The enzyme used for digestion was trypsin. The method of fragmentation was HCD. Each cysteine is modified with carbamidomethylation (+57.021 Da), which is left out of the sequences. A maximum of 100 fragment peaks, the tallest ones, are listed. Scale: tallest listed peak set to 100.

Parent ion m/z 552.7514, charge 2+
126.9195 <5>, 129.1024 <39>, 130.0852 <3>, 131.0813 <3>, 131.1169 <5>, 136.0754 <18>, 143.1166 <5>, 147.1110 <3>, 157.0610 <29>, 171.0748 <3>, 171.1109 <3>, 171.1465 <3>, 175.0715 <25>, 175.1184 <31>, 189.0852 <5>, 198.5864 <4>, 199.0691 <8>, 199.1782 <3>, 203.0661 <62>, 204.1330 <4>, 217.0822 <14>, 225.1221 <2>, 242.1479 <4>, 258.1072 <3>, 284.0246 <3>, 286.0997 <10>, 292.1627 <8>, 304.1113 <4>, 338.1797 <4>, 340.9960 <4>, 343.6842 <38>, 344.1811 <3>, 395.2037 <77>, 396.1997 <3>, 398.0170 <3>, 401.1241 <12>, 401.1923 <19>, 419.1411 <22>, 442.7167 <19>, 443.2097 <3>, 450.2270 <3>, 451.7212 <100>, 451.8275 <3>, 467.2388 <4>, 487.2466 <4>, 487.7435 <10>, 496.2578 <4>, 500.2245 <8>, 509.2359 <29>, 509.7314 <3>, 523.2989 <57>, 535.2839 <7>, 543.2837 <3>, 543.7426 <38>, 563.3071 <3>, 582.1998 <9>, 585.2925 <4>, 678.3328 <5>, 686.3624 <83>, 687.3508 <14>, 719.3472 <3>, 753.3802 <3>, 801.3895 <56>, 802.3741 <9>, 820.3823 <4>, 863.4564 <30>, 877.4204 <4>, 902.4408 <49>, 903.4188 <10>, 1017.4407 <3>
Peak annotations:
Imm-Y	136.0754
a2	175.0715
y1	175.1184
internal DT-CO	189.0852
internal DT-H2O	199.0691
b2	203.0661
internal DT	217.0822
b3-H2O	286.0997
internal YK	292.1627
b3	304.1113
y2	338.1797
y5²⁺	343.6842
y3	395.2037
b4	419.1411
y7-H2O²⁺	442.7167
y7-NH3²⁺	443.2097
y7²⁺	451.7212
y8-H2O²⁺	500.2245
y8²⁺	509.2359
y4	523.2989
precursor-H2O²⁺	543.7426
b5	582.1998
y5	686.3624
y6	801.3895
y7	902.4408
What it could be:
1. SDTDYKGYR	0.99
Molecular formula: C47H69N13O18; Theoretical neutral mass: 1103.4884 Da; Mass error: -0.1 ppm; Explained intensity: 72%; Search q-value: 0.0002; Neutral mass: 1103.488 Da; Order not shown by the fragments: none